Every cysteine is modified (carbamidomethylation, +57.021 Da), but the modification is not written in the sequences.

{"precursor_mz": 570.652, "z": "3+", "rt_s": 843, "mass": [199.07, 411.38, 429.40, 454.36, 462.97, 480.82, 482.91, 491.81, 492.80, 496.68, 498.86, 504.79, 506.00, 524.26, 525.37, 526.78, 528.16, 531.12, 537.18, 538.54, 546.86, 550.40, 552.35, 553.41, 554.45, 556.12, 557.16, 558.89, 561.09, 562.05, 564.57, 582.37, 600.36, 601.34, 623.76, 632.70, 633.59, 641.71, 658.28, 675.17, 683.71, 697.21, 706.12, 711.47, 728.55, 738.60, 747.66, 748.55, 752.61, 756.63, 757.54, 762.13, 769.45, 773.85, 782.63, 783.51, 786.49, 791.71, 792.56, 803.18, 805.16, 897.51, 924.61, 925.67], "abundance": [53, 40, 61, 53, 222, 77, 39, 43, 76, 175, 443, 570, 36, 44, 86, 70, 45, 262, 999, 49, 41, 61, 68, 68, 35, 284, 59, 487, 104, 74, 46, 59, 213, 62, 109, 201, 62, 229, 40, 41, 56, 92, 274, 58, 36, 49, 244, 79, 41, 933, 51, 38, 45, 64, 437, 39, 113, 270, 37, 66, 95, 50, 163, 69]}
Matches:
  TPTEQTKPVQPKVEK	99%
Molecular formula: C75H128N20O25 | Share of listed intensity explained: 60% | Bonds covered: 9 of 14 | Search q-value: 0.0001 | Order not fixed by the main ion series: Q5-T6, P8-V9, P11-E14
Fragment matches: y14(3+) 537.18; y13(2+) 756.63; y13(3+) 504.79; b14(2+) 782.63; b10(2+) 556.12; y12(2+) 706.12; y13-H2O(2+) 747.66; y11(2+) 641.71; y8(2+) 462.97; y5 600.36; y11-H2O(2+) 632.70; y8 924.61; b7 786.49; y14(2+) 805.16; y12-H2O(2+) 697.21; y8 isotope 925.67; y5 isotope 601.34; b4 429.40; y5-H2O 582.37; y6-NH3 711.47; b2 199.07; b9(2+) 491.81; b6 658.28; y6 728.55

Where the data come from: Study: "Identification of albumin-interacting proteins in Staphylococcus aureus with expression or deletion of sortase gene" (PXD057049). The sample material stems from Staphylococcus aureus. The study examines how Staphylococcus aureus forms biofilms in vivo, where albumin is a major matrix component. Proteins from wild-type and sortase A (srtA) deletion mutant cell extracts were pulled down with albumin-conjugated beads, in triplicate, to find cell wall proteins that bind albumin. Conditions of this sample: genotype: wild type; treatment: albumin bait; extract: albumin pull-down. The peptides result from digestion with trypsin. Instrument: LTQ Orbitrap Elite; fragmentation: CID. The fragment scans are low resolution (about ±0.5 m/z).